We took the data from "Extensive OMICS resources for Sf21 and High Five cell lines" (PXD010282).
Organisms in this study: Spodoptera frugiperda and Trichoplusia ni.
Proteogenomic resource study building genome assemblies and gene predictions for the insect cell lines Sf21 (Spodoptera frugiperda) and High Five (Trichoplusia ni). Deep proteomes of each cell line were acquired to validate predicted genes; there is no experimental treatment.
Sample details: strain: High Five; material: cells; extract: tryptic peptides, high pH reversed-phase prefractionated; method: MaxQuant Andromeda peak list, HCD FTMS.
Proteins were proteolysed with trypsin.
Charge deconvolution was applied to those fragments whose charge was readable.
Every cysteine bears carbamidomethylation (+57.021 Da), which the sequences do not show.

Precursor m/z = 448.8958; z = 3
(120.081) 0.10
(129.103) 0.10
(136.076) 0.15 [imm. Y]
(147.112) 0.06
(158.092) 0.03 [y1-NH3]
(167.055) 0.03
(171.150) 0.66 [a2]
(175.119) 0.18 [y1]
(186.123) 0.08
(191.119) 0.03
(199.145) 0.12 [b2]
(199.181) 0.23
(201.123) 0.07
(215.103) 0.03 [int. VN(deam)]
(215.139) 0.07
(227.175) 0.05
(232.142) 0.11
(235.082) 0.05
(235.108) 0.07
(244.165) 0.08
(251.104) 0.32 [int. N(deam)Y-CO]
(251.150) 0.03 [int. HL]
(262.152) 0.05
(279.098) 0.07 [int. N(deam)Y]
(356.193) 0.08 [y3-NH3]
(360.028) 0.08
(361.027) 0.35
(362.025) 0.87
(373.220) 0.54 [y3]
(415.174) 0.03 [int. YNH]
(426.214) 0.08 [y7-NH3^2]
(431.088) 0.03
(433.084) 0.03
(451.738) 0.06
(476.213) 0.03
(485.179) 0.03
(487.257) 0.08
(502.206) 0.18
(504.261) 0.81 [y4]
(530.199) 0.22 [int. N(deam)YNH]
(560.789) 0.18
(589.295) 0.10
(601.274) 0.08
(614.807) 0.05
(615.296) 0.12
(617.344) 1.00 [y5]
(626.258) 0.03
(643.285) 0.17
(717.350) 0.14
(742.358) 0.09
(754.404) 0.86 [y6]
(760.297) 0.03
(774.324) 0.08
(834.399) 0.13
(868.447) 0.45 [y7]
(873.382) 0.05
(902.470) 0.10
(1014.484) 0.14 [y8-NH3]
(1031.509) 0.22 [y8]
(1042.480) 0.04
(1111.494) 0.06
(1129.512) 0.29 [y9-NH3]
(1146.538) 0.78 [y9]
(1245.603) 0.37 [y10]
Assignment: VVN(deam)YNHLMPTR
Est. probability: 0.99
Modifications: deamidation on N3
Formula: C59H93N17O17S
Monoisotopic mass: 1343.6656 Da
Intensity explained: 63%
Precursor neutral mass: 1343.666 Da
Stretches of unproven order: P9-T10